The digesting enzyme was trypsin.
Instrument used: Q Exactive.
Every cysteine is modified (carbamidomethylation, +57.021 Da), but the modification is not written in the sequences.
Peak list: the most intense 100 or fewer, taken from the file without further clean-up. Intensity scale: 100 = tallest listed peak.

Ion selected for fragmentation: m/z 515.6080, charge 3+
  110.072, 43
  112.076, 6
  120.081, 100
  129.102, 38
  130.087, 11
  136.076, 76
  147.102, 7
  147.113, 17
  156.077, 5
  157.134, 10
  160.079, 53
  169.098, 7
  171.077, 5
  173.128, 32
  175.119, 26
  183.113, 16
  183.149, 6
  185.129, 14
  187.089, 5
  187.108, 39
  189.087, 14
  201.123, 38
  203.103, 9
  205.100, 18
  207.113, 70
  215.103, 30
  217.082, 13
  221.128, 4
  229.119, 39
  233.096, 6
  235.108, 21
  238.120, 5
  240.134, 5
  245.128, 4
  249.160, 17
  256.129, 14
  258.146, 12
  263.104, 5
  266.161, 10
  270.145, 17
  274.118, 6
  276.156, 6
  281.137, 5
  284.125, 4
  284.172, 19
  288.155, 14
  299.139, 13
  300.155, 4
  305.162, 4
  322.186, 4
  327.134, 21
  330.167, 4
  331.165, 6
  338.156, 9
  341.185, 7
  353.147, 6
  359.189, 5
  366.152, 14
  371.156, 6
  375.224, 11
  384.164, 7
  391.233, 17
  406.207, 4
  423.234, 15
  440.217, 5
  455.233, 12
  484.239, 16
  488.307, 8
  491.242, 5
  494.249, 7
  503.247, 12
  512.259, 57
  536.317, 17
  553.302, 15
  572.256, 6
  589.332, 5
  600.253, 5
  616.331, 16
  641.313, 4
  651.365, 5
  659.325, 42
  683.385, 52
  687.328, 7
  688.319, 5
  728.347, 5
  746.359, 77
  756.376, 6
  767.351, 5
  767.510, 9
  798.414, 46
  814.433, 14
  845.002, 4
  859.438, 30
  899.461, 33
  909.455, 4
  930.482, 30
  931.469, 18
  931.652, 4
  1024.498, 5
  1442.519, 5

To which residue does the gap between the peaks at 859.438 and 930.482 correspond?
Taking the difference yields 71.044, in agreement with alanine (A), residue mass 71.037.

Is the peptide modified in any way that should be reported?
Modifications to report: none.

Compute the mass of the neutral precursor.
1543.802 Da, calculated as (m/z − 1.00728) × 3.

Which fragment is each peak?
immonium H at 110.072 | immonium F at 120.081 | y(1)-H2O at 129.102 | y(1)-NH3 at 130.087 | y(1) at 147.113 | a(2) at 201.123 | b(2) at 229.119 | y(2)-H2O at 266.161 | internal SSI-H2O at 270.145 | y(2) at 284.172 | internal SSI at 288.155 | y(7)++ at 330.167 | y(5) at 455.233 | b(5)-H2O at 484.239 | y(6) at 512.259 | y(7) at 659.325 | y(8)-H2O at 728.347 | y(8) at 746.359 | y(9) at 859.438 | y(10) at 930.482

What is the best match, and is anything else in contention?
IDVSSIALSFGGGGHK
Assignment confidence: confident
Likely co-fragmented peptide: MTDFLTFR/2 at m/z 515.76, with y(1) at 175.119 | b(2) at 233.096 | y(2) at 322.186 | y(3) at 423.234 | y(4) at 536.317 | y(5) at 683.385 | y(6) at 798.414 | y(7) at 899.461